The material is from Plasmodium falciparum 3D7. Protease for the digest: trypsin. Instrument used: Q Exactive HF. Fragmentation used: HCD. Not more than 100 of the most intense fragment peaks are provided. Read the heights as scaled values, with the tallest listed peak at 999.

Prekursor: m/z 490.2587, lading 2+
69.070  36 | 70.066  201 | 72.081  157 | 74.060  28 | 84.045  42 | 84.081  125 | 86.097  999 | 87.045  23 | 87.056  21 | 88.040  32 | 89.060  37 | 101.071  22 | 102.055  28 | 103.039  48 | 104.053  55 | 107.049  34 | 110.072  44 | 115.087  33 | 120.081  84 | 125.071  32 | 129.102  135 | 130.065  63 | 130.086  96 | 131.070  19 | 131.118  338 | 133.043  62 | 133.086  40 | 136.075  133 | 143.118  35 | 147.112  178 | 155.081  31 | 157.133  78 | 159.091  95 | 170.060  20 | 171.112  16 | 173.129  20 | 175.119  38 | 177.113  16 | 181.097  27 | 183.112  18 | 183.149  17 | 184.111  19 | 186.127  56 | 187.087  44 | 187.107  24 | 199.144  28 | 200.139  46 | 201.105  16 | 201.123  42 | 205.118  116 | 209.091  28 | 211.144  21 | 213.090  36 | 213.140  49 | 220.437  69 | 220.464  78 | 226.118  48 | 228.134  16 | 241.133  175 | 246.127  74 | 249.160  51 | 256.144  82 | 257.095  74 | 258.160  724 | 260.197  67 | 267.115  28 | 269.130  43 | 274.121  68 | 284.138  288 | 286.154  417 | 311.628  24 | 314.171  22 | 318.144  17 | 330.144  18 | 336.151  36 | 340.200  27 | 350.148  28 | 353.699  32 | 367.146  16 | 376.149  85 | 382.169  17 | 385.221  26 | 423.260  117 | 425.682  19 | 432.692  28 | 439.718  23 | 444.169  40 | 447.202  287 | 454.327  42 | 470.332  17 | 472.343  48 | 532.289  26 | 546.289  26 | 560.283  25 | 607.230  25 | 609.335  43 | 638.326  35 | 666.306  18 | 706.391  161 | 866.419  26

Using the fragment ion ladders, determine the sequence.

The precursor has m/z 490.2587 and charge 2+, which gives a neutral mass of 978.503 Da.

y ions read from the C-terminal end; the starting point is water plus a proton (19.018):
y1 147.112: +128.094 = K
y2 260.197: +113.085 = L/I
y3 423.260: +163.063 = Y
y4 609.335: +186.075 = W
y5 706.391: +97.056 = P
y6 866.419: +160.028 = C(+57.02)
What remains between the final y ion and the whole peptide (MH+)? 113.09 = L/I

The assignment is IC[Carbamidomethyl]PWYIK, and calculation gives its mass as 978.500 Da. Caveat: nothing in these steps tells L from I.

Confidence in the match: 99%
Identified fragments: immonium P = 70.07, immonium K-NH3 = 84.08, immonium L/I = 86.10, y1-H2O = 129.10, y1-NH3 = 130.09, immonium C(cam) = 133.04, immonium Y = 136.08, y1 = 147.11, immonium W = 159.09, a2 = 246.13, y2 = 260.20, b2 = 274.12, y5++ = 353.70, y3 = 423.26, int C[Carbamidomethyl]PW = 444.17, int PWY = 447.20, int PWYI = 560.28, int C[Carbamidomethyl]PWY = 607.23, y4 = 609.34, y5 = 706.39, y6 = 866.42